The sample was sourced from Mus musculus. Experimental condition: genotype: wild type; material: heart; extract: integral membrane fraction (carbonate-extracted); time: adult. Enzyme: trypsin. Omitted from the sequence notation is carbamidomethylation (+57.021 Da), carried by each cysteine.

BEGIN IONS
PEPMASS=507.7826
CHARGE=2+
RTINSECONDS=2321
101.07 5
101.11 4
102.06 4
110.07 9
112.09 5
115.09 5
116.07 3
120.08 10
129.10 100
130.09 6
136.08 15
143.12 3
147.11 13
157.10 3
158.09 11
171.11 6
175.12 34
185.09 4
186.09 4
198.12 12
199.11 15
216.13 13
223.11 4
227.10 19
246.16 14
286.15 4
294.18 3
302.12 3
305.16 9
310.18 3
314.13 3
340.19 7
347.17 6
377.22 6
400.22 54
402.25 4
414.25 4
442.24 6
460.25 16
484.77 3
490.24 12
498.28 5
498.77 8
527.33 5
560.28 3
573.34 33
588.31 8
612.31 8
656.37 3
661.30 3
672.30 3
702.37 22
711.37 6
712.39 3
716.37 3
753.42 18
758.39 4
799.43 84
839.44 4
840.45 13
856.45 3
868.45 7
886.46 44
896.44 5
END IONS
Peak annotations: y1+ (175.12), y3+ (347.17), y4+ (460.25), y5+ (573.34), y6+ (702.37), y7+ (799.43), y7++ (400.22), y8+ (886.46), b2+ (216.13), b8+ (840.45), y1-NH3+ (158.09), y4-H2O+ (442.24), y8-H2O+ (868.45), b2-H2O+ (198.12), b2-NH3+ (199.11), a1+ (101.11), parent-H2O++ (498.77), internal SP-CO (157.10), internal SP (185.09), internal PE (227.10), internal SPE (314.13), internal PEI (340.19), immonium E (102.06), immonium R-NH3 (112.09)
Leading candidate: KSPEIIS(fo)GR (0.90)
Molecular formula: C43H75N13O15 | Protein: Mitochondrial pyruvate carrier 1 (Mpc1, P63030) | Residues: 46-54 | Taxon: Mus musculus | Neutral mass: 1013.551 Da | Residues whose order the peaks leave open: S7-G8